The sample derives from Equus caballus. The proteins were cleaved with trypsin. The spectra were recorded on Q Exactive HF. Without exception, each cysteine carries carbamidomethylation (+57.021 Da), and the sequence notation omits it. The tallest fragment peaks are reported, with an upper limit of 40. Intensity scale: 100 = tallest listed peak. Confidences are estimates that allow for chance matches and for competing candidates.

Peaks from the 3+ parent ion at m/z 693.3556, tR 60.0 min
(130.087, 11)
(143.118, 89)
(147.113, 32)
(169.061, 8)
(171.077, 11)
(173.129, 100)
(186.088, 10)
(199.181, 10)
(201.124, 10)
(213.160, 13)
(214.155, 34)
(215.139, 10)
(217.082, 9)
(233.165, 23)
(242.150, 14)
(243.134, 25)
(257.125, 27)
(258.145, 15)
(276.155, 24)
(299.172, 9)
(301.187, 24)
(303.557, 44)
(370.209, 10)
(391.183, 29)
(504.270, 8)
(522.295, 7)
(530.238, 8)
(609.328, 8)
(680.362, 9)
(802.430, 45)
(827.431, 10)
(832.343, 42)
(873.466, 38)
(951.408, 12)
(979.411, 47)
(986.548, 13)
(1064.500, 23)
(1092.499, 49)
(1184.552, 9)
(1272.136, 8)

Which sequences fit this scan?
SENRSEEFLIAGQLLDEK [very high]

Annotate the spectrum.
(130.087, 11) [y(1)-NH3]
(143.118, 89) [?]
(147.113, 32) [y(1)]
(169.061, 8) [?]
(171.077, 11) [?]
(173.129, 100) [?]
(186.088, 10) [?]
(199.181, 10) [?]
(201.124, 10) [?]
(213.160, 13) [?]
(214.155, 34) [?]
(215.139, 10) [?]
(217.082, 9) [b(2)]
(233.165, 23) [?]
(242.150, 14) [internal-IAG]
(243.134, 25) [?]
(257.125, 27) [internal-AGQ]
(258.145, 15) [y(2)-H2O]
(276.155, 24) [y(2)]
(299.172, 9) [internal-GQL]
(301.187, 24) [?]
(303.557, 44) [?]
(370.209, 10) [internal-IAGQ]
(391.183, 29) [y(3)]
(504.270, 8) [y(4)]
(522.295, 7) [?]
(530.238, 8) [?]
(609.328, 8) [?]
(680.362, 9) [?]
(802.430, 45) [y(7)]
(827.431, 10) [?]
(832.343, 42) [b(7)]
(873.466, 38) [y(8)]
(951.408, 12) [?]
(979.411, 47) [b(8)]
(986.548, 13) [y(9)]
(1064.500, 23) [a(9)]
(1092.499, 49) [b(9)]
(1184.552, 9) [?]
(1272.136, 8) [?]

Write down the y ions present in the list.
y1, y2, y3, y4, y7, y8 and y9.

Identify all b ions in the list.
b2, b7, b8 and b9.

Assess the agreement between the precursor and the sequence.
Computed m/z 693.3515, giving +5.9 ppm error.